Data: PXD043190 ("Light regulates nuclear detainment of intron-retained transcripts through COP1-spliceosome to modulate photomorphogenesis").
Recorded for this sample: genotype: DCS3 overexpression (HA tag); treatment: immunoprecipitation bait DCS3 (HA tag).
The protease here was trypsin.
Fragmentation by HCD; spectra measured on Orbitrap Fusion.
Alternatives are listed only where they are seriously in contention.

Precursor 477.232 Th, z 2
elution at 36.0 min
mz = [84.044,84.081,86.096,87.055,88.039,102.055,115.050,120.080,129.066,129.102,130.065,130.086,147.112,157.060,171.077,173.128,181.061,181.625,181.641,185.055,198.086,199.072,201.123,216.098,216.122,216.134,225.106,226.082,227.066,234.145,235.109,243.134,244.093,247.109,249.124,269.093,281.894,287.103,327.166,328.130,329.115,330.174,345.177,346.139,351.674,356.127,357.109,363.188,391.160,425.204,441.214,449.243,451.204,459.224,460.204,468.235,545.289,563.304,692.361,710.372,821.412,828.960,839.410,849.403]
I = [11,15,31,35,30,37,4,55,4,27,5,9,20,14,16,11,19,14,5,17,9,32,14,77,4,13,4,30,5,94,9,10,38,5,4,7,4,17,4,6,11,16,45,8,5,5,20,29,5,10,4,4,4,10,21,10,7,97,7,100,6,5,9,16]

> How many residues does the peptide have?
8 residues long.

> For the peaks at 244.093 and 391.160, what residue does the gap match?
Taking the difference yields 147.067, in agreement with phenylalanine (F), residue mass 147.068.

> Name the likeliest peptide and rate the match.
NEFSLESK, probability 85%; NEFSIESK, probability 10%

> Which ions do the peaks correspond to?
147.11 y1, 234.15 y2, 363.19 y3, 563.30 y5, 710.37 y6, 839.41 y7, 244.09 b2, 391.16 b3, 129.10 y1-H2O, 130.09 y1-NH3, 216.13 y2-H2O, 345.18 y3-H2O, 545.29 y5-H2O, 692.36 y6-H2O, 226.08 b2-H2O, 227.07 b2-NH3, 87.06 a1, 216.10 a2, 173.13 SL-CO internal, 201.12 SL internal, 235.11 FS internal, 243.13 LE internal, 84.04 E-H2O immonium, 84.08 K-NH3 immonium, 86.10 L/I immonium, 102.06 E immonium, 120.08 F immonium

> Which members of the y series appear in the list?
y1, y2, y3, y5, y6 and y7.

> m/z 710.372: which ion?
m/z 710.372 is y6: the last 6 residues (FSLESK), charge 1+.

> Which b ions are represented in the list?
b2 and b3.